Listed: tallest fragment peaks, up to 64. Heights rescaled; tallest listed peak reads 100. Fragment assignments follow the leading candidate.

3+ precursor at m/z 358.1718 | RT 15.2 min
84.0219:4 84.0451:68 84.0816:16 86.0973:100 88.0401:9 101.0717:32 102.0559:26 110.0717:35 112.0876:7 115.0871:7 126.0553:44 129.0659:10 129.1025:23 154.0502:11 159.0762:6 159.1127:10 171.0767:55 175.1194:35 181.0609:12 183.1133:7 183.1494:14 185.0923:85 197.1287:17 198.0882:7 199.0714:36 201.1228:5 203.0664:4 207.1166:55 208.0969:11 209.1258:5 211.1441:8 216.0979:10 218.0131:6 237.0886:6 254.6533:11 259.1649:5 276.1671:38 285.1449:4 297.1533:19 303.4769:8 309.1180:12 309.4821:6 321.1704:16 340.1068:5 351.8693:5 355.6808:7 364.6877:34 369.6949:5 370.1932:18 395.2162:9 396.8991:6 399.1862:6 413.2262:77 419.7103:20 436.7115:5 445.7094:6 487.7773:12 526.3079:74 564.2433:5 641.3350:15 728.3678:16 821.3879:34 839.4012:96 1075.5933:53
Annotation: imm. E-H2O at 84.05 | imm. L/I at 86.10 | imm. D at 88.04 | imm. Q at 101.07 | a1 at 102.06 | imm. H at 110.07 | imm. R-NH3 at 112.09 | y1 at 175.12 | int(SQ-H2O) at 198.09 | b2-H2O at 199.07 | int(SD) at 203.07 | y3++ at 207.12 | int(SQ) at 216.10 | y4-H2O++ at 254.65 | y2 at 276.17 | y5++ at 321.17 | y6-H2O++ at 355.68 | y6++ at 364.69 | y3-H2O at 395.22 | y3 at 413.23 | y7-H2O++ at 419.71 | y4 at 526.31 | y5 at 641.34 | y6 at 728.37 | y7-NH3 at 839.40
Putative peptide: ESQSDIHTR, confident
Formula: C42H69N15O18
Calculated monoisotopic mass: 1071.4945 Da
Mass error: -0.9 ppm
Cleavages seen: 6 of 8
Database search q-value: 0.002
Source protein: TATA box-binding protein-associated factor RNA polymerase I subunit B (TAF1B, Q53T94)
Residues: 165-173
Species: Homo sapiens

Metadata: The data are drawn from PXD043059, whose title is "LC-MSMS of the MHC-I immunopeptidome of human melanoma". This sample is of Homo sapiens origin. Sample conditions: extract: MHC class I immunoprecipitated peptides. No protease digestion was performed before the peptides were measured. Spectra were acquired on orbitrap.